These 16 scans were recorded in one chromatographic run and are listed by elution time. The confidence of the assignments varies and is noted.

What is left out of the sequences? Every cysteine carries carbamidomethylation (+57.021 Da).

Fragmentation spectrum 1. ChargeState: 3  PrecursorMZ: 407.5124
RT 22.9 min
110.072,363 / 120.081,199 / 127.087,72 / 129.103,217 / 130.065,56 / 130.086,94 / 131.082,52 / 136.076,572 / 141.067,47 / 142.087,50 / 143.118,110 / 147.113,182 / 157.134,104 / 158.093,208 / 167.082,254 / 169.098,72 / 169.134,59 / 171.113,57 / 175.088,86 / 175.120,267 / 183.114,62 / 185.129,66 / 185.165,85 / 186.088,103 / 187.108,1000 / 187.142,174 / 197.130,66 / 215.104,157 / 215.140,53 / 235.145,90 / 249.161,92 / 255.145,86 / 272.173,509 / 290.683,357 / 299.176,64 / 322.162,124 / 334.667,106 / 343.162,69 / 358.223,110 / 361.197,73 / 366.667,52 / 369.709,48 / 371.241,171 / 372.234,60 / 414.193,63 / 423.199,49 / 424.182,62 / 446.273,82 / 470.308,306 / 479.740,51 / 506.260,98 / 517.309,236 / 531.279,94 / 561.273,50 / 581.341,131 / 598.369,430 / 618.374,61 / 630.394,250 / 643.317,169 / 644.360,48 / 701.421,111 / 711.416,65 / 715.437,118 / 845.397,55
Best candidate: EMLDHM[Oxidation]SWR, probability 0.90
Peak assignments: 110.07: H immonium | 158.09: y1-NH3 | 175.12: y1 | 334.67: y5-CH4SO 2+ | 361.20: y2 | 366.67: y5 2+ | 424.18: y6 2+

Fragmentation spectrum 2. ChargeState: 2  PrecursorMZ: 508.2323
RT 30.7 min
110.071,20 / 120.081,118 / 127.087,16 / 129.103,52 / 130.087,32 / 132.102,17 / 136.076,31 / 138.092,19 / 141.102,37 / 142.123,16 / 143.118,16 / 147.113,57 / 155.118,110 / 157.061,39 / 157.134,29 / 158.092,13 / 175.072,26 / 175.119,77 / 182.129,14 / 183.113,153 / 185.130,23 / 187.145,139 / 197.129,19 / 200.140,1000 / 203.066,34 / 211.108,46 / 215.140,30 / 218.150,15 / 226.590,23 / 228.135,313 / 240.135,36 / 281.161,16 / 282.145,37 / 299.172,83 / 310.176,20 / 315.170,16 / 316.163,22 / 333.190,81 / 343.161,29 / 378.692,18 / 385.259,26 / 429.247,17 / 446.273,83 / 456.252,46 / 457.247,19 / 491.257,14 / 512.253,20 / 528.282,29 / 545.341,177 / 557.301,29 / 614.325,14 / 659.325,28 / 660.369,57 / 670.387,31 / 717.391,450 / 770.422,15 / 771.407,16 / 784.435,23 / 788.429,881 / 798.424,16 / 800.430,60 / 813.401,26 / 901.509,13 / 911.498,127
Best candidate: SDGPMAFYK, probability 0.90
Peak assignments: 120.08: F immonium | 129.10: y1-H2O | 130.09: y1-NH3 | 136.08: Y immonium | 147.11: y1 | 175.07: a2 | 203.07: b2 | 310.18: y2 | 378.69: y6 2+ | 457.25: y3 | 528.28: y4 | 659.33: y5 | 813.40: y7
Likely interfering peptide: NLAGDVIGTR, 2+, precursor 508.28. Ions: 175.12: y1 | 228.14: b2 | 299.17: b3 | 333.19: y3 | 446.27: y4 | 545.34: y5 | 660.37: y6 | 717.39: y7 | 788.43: y8 | 901.51: y9

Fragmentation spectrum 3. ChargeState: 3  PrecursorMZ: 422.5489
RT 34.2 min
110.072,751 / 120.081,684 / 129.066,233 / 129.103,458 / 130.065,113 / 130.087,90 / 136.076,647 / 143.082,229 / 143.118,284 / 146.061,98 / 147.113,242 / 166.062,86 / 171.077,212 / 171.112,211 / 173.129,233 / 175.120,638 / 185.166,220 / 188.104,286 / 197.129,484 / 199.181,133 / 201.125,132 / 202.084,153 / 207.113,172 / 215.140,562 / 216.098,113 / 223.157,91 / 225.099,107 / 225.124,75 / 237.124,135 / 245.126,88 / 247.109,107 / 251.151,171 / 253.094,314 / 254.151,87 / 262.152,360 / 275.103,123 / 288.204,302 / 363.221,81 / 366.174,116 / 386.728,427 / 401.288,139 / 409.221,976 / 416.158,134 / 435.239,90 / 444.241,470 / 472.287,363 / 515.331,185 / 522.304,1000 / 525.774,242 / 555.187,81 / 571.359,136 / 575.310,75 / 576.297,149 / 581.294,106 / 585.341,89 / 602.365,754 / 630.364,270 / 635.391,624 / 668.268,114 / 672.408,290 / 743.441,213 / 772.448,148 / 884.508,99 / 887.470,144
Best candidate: NTYDHLLFSR, probability 0.99
Peak assignments: 110.07: H immonium | 120.08: F immonium | 136.08: Y immonium | 175.12: y1 | 188.10: a2 | 216.10: b2 | 223.16: int. HL-CO | 225.10: int. DH-CO | 245.13: y2-NH3 | 251.15: int. HL | 253.09: int. DH | 262.15: y2 | 386.73: y6 2+ | 409.22: y3 | 416.16: int. YDH | 435.24: y7-H2O 2+ | 444.24: y7 2+ | 522.30: y4 | 525.77: y8 2+ | 576.30: y9 2+ | 635.39: y5 | 772.45: y6 | 887.47: y7

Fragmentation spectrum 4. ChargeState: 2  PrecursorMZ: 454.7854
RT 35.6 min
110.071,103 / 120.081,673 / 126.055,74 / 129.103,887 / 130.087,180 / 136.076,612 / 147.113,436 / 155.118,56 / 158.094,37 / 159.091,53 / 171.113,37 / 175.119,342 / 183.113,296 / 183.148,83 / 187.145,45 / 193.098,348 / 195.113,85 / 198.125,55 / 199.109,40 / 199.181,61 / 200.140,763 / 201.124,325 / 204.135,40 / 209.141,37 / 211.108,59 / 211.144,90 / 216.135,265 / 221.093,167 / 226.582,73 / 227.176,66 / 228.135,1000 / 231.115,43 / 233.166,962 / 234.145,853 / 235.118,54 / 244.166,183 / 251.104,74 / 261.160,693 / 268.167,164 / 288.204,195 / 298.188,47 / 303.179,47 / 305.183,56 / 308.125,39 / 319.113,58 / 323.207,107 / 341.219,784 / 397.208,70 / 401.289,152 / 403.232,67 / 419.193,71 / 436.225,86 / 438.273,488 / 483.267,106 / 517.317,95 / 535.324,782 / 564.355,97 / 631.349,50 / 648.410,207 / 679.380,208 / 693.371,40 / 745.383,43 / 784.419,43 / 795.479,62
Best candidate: IFLPPPPK, probability 0.99
Peak assignments: 120.08: F immonium | 129.10: y1-H2O | 130.09: y1-NH3 | 147.11: y1 | 233.17: a2 | 244.17: y2 | 261.16: b2 | 268.17: y5 2+ | 323.21: y3-H2O | 341.22: y3 | 438.27: y4 | 535.32: y5 | 648.41: y6 | 795.48: y7

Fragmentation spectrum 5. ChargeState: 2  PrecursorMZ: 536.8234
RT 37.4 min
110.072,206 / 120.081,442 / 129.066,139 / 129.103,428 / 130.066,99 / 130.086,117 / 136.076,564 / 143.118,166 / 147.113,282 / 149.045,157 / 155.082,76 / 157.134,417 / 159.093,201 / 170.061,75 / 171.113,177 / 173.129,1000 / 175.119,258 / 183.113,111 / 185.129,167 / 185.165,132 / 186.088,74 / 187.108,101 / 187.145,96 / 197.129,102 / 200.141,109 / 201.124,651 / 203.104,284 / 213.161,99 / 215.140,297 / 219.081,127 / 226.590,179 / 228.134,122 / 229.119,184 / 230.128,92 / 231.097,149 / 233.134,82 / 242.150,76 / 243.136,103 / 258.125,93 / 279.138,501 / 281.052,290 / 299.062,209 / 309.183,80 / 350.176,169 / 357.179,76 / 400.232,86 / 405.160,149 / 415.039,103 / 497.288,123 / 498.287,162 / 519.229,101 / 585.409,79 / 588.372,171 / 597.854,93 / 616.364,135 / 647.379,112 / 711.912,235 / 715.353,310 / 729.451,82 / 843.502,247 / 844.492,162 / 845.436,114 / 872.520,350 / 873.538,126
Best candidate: SLGGAVGAVLTK, probability 0.90
Peak assignments: 129.10: y1-H2O | 130.09: y1-NH3 | 147.11: y1 | 173.13: a2 | 183.11: b2-H2O | 186.09: int. GGA | 201.12: b2 | 228.13: int. LGG | 588.37: y6 | 872.52: y10

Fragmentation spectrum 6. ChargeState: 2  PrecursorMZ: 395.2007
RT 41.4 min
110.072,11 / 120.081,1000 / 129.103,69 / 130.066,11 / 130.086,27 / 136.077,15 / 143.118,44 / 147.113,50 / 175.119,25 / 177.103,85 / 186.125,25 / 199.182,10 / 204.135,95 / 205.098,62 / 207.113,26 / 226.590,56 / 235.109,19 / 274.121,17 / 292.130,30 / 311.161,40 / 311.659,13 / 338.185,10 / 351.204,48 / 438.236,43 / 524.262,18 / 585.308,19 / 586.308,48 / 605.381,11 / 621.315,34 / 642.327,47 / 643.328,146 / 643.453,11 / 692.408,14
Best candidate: FGFSFGK, probability 0.99
Peak assignments: 120.08: F immonium | 129.10: y1-H2O | 130.09: y1-NH3 | 147.11: y1 | 177.10: a2 | 186.13: y2-H2O | 204.14: y2 | 205.10: b2 | 207.11: int. FS-CO | 235.11: int. FS | 274.12: int. GFS-H2O | 292.13: int. GFS | 351.20: y3 | 438.24: y4 | 585.31: y5 | 642.33: y6

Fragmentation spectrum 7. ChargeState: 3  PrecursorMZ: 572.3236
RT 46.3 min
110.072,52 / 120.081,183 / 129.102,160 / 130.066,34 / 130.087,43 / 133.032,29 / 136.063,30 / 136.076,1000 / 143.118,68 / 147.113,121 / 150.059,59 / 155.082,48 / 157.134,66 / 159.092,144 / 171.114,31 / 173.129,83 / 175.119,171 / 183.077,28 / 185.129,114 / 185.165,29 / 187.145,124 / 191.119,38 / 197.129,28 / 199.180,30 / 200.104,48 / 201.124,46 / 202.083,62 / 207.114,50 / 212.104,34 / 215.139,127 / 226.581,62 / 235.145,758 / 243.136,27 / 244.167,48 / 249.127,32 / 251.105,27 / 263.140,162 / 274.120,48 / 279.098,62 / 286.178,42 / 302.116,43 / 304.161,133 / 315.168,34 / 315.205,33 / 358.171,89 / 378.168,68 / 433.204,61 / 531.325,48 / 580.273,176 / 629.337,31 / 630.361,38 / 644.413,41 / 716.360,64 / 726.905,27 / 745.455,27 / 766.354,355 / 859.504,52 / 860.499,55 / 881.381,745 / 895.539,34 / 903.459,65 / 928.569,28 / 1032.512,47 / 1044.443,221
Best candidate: VYGPIKDLLSAENPAK, probability 0.90
Peak assignments: 129.10: y1-H2O | 130.09: y1-NH3 | 136.08: Y immonium | 147.11: y1 | 201.12: y2-NH3 | 235.15: a2 | 263.14: b2 | 315.17: y6 2+ | 315.21: y3 | 629.34: y6 | 716.36: y7 | 726.91: y14 2+
Likely interfering peptide: VYDWFEER, 2+, precursor 572.26. Ions: 175.12: y1 | 304.16: y2 | 378.17: b3 | 433.20: y3 | 580.27: y4 | 766.35: y5 | 881.38: y6 | 1044.44: y7

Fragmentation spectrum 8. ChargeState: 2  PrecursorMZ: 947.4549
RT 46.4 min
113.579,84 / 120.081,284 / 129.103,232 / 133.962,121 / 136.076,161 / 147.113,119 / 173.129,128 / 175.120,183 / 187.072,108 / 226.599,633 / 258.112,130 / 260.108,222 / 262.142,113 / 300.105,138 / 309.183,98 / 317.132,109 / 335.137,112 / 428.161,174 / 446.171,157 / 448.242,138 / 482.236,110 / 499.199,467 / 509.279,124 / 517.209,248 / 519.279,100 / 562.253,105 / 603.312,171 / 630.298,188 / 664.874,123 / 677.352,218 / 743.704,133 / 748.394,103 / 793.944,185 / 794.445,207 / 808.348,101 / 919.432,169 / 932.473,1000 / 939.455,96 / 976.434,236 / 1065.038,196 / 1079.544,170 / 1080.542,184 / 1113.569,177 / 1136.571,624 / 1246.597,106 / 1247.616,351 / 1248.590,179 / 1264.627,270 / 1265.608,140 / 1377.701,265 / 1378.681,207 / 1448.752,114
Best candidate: EGMQALQGFPSASAASVDK, probability 0.99
Peak assignments: 120.08: F immonium | 129.10: y1-H2O | 147.11: y1 | 187.07: b2 | 260.11: int. MQ | 262.14: y2 | 300.11: b3-H2O | 317.13: int. GMQ | 428.16: b4-H2O | 446.17: b4 | 448.24: y4 | 499.20: b5-H2O | 517.21: b5 | 519.28: y5 | 630.30: b6 | 677.35: y7 | 748.39: y8 | 932.47: y10 | 1079.54: y11 | 1080.54: y11 13C | 1136.57: y12 | 1246.60: y13-H2O | 1247.62: y13-NH3 | 1264.63: y13 | 1377.70: y14 | 1448.75: y15

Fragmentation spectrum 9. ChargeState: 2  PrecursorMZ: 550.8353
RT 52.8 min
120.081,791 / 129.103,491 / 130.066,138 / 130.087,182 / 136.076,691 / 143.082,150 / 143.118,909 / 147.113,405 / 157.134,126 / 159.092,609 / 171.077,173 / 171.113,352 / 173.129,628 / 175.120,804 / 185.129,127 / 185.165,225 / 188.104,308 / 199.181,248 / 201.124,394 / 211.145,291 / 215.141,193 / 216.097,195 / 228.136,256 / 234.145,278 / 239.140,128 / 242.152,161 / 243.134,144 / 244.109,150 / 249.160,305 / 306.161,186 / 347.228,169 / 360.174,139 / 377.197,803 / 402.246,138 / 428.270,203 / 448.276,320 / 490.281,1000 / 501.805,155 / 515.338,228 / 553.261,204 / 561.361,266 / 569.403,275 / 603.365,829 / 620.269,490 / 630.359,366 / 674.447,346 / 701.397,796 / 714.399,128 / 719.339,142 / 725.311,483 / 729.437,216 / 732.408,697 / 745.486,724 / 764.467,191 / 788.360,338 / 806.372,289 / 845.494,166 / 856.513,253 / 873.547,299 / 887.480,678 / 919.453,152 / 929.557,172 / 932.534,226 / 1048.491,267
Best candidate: GGLQALITSIK, probability 0.99
Peak assignments: 129.10: y1-H2O | 130.09: y1-NH3 | 147.11: y1 | 228.14: b3 | 347.23: y3 | 428.27: y8-H2O 2+ | 448.28: y4 | 561.36: y5 | 674.45: y6 | 745.49: y7 | 856.51: y8-NH3 | 873.55: y8
Likely interfering peptide: KFDNDVSLEIIAMR, 3+, precursor 550.96. Ions: 175.12: y1 | 306.16: y2 | 377.20: y3 | 490.28: y4 | 603.37: y5 | 620.27: b5 | 719.34: b6 | 732.41: y6 | 806.37: b7 | 845.49: y7 | 919.45: b8

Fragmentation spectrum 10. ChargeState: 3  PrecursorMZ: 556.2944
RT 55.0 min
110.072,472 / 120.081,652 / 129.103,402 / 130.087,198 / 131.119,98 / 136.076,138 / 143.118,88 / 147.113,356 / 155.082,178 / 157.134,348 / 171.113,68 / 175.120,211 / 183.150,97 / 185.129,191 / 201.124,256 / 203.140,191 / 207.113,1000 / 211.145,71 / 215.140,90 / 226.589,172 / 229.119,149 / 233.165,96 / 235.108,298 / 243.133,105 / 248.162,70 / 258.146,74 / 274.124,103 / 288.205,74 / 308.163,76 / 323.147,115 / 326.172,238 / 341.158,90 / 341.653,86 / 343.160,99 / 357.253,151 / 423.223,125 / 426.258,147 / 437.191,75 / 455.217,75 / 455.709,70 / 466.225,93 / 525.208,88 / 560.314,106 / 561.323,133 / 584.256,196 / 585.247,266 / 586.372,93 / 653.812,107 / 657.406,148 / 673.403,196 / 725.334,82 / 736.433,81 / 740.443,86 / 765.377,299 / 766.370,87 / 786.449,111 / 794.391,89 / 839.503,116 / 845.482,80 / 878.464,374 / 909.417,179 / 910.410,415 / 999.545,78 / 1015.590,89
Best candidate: [Gln->pyro-Glu]-QFHEVIGHFVEITK, probability 0.90
Peak assignments: 110.07: H immonium | 120.08: F immonium | 129.10: y1-H2O | 130.09: y1-NH3 | 147.11: y1 | 248.16: y2 | 466.23: b8 2+ | 525.21: b4 | 653.81: b11 2+ | 736.43: y6 | 794.39: b7

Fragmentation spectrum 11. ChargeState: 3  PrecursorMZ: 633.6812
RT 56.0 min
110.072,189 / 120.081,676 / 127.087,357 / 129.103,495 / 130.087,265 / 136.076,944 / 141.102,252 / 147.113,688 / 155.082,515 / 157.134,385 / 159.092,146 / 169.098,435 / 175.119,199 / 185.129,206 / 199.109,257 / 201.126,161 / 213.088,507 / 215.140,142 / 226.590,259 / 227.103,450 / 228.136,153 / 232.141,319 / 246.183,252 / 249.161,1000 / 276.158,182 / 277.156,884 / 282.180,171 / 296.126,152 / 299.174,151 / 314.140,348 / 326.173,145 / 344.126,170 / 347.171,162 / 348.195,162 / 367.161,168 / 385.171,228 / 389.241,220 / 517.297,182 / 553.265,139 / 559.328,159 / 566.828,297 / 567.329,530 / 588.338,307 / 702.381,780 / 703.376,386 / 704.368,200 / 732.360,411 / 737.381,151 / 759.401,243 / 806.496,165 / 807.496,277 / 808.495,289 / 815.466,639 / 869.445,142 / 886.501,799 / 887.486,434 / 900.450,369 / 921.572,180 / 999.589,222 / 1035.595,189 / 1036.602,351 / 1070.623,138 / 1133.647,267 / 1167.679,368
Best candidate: LYAPESAPALALNAQIEK, probability 0.99
Peak assignments: 129.10: y1-H2O | 130.09: y1-NH3 | 136.08: Y immonium | 141.10: int. AP-CO | 147.11: y1 | 157.13: int. AL-CO | 169.10: int. AP | 185.13: int. AL | 199.11: int. PE-CO | 227.10: int. PE | 228.14: int. LN | 249.16: a2 | 276.16: y2 | 277.16: b2 | 282.18: int. PAL | 299.17: int. ALN | 348.20: b3 | 385.17: int. APES | 389.24: y3 | 517.30: y4 | 553.27: int. PESAPA | 588.34: y5 | 702.38: y6 | 704.37: a7 | 732.36: b7 | 815.47: y7 | 886.50: y8 | 900.45: b9 | 999.59: y9 | 1070.62: y10 | 1167.68: y11

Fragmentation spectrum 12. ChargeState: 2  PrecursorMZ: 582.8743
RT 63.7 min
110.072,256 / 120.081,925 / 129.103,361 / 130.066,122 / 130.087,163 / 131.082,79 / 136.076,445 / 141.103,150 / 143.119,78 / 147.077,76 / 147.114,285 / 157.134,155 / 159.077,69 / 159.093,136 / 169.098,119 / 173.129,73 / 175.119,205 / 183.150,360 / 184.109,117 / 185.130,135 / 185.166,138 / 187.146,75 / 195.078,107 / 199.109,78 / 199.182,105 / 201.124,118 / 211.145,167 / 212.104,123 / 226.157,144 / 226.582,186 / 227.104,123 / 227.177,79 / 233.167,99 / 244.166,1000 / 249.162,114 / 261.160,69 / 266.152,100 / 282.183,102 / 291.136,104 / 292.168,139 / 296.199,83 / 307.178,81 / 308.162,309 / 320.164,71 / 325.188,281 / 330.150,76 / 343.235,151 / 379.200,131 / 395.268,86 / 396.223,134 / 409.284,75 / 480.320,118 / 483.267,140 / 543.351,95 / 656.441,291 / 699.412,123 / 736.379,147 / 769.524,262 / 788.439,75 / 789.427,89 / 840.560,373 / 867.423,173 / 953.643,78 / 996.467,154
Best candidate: NPIALLSIVPK, probability 0.99
Peak assignments: 129.10: y1-H2O | 130.09: y1-NH3 | 147.11: y1 | 184.11: a2 | 195.08: b2-NH3 | 212.10: b2 | 226.16: y2-H2O | 244.17: y2 | 282.18: int. PIA | 307.18: b3-H2O | 308.16: b3-NH3 | 325.19: b3 | 343.24: y3 | 379.20: b4-NH3 | 395.27: int. PIAL | 396.22: b4 | 543.35: y5 | 656.44: y6 | 769.52: y7 | 840.56: y8 | 953.64: y9

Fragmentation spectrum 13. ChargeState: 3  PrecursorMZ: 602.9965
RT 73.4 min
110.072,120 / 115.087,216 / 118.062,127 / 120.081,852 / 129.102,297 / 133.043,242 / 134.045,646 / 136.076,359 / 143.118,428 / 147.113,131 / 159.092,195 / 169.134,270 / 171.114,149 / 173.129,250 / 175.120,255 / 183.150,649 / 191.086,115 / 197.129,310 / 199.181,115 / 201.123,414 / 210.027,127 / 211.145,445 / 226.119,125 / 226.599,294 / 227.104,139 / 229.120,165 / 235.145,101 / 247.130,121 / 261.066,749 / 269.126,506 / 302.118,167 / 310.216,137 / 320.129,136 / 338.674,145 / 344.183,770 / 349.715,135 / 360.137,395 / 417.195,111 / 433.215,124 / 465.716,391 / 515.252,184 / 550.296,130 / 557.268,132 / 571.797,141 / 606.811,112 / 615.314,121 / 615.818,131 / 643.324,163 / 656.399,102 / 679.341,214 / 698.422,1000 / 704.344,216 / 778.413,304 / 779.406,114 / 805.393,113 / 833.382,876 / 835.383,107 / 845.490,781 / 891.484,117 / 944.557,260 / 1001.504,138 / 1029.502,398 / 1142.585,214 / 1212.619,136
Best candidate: IDPSIYGGLIVEFQQK, probability 0.90
Peak assignments: 120.08: F immonium | 129.10: y1-H2O | 136.08: Y immonium | 147.11: y1 | 201.12: a2 | 229.12: b2 | 550.30: y4 | 679.34: y5 | 778.41: y6 | 891.48: y7

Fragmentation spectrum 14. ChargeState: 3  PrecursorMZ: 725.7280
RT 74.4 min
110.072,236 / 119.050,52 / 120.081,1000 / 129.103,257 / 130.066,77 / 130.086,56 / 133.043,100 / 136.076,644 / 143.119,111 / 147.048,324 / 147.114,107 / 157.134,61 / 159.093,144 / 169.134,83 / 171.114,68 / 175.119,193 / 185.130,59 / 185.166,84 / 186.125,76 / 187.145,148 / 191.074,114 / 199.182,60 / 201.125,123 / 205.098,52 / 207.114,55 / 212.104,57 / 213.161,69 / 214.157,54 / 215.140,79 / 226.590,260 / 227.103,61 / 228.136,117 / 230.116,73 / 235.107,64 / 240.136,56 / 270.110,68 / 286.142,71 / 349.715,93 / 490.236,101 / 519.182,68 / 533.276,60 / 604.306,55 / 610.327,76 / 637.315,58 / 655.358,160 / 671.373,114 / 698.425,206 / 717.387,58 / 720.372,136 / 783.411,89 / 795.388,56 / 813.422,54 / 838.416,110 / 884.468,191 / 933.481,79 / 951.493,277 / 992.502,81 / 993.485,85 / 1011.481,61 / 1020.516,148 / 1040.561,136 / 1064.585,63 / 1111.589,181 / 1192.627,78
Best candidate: TALSHVDNLIAGVTQGFLYR, probability 0.90
Peak assignments: 110.07: H immonium | 120.08: F immonium | 136.08: Y immonium | 157.13: int. AL-CO | 175.12: y1 | 185.13: int. AL | 201.13: int. LS | 205.10: int. GF | 212.10: int. TQ-H2O | 228.14: int. NL | 230.12: int. TQ | 655.36: y5 | 717.39: y13-H2O 2+ | 783.41: y6 | 838.42: b8 | 884.47: y7 | 933.48: b9-H2O | 951.49: b9 | 992.50: b19-NH3 2+ | 1040.56: y9 | 1064.59: b10 | 1111.59: y10 | 1192.63: b12

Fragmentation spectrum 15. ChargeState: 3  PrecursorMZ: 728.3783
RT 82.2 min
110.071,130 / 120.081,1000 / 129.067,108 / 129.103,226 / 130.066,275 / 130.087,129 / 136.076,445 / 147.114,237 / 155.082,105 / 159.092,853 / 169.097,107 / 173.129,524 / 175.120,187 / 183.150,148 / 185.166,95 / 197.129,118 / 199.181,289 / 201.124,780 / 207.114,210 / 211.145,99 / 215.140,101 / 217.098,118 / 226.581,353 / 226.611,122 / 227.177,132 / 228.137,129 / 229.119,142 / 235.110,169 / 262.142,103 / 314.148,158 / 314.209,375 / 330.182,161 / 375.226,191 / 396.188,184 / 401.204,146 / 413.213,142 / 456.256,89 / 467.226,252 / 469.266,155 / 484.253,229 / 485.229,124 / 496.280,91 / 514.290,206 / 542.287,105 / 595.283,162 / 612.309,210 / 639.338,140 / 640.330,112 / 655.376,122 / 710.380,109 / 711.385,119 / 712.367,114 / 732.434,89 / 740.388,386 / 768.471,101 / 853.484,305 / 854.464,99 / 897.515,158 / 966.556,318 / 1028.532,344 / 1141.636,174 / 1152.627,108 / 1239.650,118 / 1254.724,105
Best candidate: FSLPADNAQSWLLTTYLDK, probability 0.99
Peak assignments: 120.08: F immonium | 129.10: y1-H2O | 130.09: y1-NH3 | 136.08: Y immonium | 147.11: y1 | 159.09: W immonium | 207.11: a2 | 217.10: b2-H2O | 235.11: b2 | 262.14: y2 | 314.15: int. NAQ | 330.18: b3-H2O | 375.23: y3 | 639.34: y5 | 740.39: y6 | 966.56: y8 | 1152.63: y9

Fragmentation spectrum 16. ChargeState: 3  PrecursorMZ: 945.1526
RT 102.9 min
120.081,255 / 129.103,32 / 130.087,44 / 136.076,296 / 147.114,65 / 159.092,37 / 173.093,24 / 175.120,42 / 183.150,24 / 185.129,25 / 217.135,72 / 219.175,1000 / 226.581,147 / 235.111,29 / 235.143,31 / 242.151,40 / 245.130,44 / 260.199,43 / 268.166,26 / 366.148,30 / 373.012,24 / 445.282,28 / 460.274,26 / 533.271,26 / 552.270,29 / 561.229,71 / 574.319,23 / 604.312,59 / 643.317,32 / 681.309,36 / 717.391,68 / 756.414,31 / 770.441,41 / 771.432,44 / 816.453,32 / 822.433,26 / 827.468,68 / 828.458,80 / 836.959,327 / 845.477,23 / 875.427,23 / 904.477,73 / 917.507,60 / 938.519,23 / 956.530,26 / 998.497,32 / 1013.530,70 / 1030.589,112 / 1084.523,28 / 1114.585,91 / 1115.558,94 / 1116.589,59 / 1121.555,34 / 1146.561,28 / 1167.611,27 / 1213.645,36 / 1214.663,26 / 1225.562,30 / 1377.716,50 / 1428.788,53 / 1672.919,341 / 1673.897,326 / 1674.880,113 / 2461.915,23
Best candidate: LAMFAM[Oxidation]LGFFIQAYVTGEGPVENLAK, probability 0.50; LAM[Oxidation]FAMLGFFIQAYVTGEGPVENLAK, probability 0.40
The fragments leave the site open.
Peak assignments under the best match: 120.08: F immonium | 129.10: y1-H2O | 130.09: y1-NH3 | 136.08: Y immonium | 147.11: y1 | 185.13: b2 | 366.15: int. FAM[Oxidation] | 445.28: y4 | 574.32: y5 | 681.31: b6 | 770.44: y7 | 827.47: y8 | 998.50: b9 | 1013.53: y10 | 1114.59: y11 | 1213.65: y12

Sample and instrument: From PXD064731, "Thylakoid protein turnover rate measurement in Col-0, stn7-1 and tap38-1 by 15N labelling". The biological material was derived from Arabidopsis thaliana. The sample: strain: Col-0; genotype: wild type; treatment: 15N metabolic labelling. For digestion, trypsin was used. Spectra from Orbitrap Exploris 240, fragmentation method HCD.